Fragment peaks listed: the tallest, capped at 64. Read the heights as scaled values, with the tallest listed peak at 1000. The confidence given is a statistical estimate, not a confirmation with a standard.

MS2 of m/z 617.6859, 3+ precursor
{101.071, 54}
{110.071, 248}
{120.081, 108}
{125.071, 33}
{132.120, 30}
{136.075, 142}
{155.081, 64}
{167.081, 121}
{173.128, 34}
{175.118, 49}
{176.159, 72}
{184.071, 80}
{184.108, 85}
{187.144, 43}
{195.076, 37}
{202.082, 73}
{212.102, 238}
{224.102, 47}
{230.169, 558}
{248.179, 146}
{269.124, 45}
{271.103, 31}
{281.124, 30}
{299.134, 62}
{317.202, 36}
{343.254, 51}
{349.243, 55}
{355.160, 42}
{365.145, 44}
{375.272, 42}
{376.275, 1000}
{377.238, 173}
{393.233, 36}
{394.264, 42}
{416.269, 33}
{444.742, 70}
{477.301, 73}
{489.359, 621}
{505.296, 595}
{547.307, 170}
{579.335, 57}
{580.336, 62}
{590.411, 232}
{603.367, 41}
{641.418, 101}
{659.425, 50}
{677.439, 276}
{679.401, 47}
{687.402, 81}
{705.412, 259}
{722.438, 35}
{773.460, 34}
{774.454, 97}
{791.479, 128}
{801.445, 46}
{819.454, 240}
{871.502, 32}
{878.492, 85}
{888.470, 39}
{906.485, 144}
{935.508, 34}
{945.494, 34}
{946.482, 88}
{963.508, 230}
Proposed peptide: [TMT6plex]-FQLSNSGPNSTIK[TMT6plex]
Assignment confidence: almost certain, 99%
PTMs: a TMT 6/10/11-plex tag on the N-terminus and a TMT 6/10/11-plex tag on K13
Formula: C76[13C]8H137N19[15N]2O25
Precursor error: +3.0 ppm
Backbone bonds with an ion: 11 of 12
Neutral mass: 1850.036 Da
Residues whose order the peaks leave open: L3-S4
Fragment matches: 376.275 (y1) | 489.359 (y2) | 505.296 (b2) | 230.169 (cleaved tag) | 677.439 (y4) | 705.412 (b4) | 819.454 (b5) | 212.102 (int. PN) | 590.411 (y3) | 963.508 (b7) | 377.238 (b1) | 906.485 (b6) | 791.479 (y5) | 120.081 (imm(F)) | 774.454 (y5-NH3) | 946.482 (b7-NH3) | 878.492 (a6) | 184.108 (int. PN-CO) | 687.402 (b4-H2O) | 184.071 (int. SN-H2O) | 202.082 (int. SN) | 477.301 (a2) | 155.081 (int. GP) | 299.134 (int. PNS) | 349.243 (a1) | 101.071 (imm(Q)) | 659.425 (y4-H2O) | 801.445 (b5-H2O) | 269.124 (int. GPN) | 888.470 (b6-H2O) | 935.508 (a7) | 945.494 (b7-H2O) | 871.502 (y6-NH3) | 281.124 (int. PNS-H2O)

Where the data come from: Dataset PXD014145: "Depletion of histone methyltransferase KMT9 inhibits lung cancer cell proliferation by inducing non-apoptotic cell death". The sample comes from Homo sapiens. Sample details: strain: A549; material: cells; time: 3 days after transfection; medium: DMEM with 10% fetal calf serum; mixed conditions: siControl and siKMT9alpha knock-down, 4 replicates each. The peptides come from proteins digested with trypsin. The fragmentation method was HCD, and the measurements were made on Q Exactive.